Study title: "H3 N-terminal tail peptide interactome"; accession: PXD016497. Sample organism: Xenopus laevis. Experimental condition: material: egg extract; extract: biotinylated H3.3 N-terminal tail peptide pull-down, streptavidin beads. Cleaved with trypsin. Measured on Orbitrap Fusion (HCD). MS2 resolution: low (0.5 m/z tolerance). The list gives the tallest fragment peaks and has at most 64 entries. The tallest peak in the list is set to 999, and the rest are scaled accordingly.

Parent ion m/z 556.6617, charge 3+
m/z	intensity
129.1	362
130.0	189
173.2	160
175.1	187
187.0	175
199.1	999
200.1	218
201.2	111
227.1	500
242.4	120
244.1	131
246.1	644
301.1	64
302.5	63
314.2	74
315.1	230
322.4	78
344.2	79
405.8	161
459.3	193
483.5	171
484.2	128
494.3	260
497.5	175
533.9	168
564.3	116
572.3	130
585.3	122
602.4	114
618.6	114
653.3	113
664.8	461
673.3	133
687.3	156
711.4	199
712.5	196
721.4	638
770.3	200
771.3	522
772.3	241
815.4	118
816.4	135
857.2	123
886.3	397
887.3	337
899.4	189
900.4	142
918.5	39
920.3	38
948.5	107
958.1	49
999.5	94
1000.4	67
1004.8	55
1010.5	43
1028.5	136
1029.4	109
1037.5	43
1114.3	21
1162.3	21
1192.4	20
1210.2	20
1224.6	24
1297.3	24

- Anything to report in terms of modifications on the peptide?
  Negative.

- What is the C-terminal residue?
  Residue: arginine (R).

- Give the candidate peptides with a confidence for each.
  LLLSNVEKGETPVLR, secure, 99%

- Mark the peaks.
  175.1  y1
585.3  y5
771.3  y7
899.4  y8
1028.5  y9
564.3  y10++
664.8  y12++
721.4  y13++
227.1  b2
1010.5  y9-H2O
1224.6  y11-NH3
199.1  a2
772.3  y7 isotope
1029.4  y9 isotope

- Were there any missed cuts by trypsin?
  Cleavage was missed after K8, for a total of 1.

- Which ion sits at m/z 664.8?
  The peak at m/z 664.8 belongs to y12++, i.e. the last 12 residues (SNVEKGETPVLR), charge 2+.

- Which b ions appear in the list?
  b2.